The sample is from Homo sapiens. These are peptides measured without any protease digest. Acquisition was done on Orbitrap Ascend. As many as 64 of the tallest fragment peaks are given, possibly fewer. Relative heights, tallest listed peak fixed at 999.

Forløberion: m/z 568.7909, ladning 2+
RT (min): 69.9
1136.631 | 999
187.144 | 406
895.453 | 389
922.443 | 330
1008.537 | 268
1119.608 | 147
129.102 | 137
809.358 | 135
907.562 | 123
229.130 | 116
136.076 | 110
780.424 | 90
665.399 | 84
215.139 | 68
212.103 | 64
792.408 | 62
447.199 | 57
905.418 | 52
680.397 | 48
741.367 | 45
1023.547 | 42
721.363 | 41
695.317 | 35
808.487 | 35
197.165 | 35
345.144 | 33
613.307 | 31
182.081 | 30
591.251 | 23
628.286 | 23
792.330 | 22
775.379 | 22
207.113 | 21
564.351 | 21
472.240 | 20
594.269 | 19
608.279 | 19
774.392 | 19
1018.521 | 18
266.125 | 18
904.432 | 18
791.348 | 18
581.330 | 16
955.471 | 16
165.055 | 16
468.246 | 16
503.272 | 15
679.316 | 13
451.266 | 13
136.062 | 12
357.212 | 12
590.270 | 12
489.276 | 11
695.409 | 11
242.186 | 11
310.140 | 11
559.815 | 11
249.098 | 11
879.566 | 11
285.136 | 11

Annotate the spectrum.
182.081 y1; 310.140 y2; 447.199 y3; 594.269 y4; 695.317 y5; 809.358 y6; 922.443 y7; 215.139 b2; 791.348 y6-H2O; 792.330 y6-NH3; 904.432 y7-H2O; 905.418 y7-NH3; 187.144 a2; 136.076 imm(Y)

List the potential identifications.
TIINTFHQY
Assignment confidence: 0.99
Lower-ranked matches: none
Further peaks fit a co-eluting peptide: KIDDTIRYL (2+), giving 242.186 b2; 357.212 b3; 451.266 y3; 472.240 b4; 564.351 y4; 665.399 y5; 780.424 y6; 895.453 y7; 1008.537 y8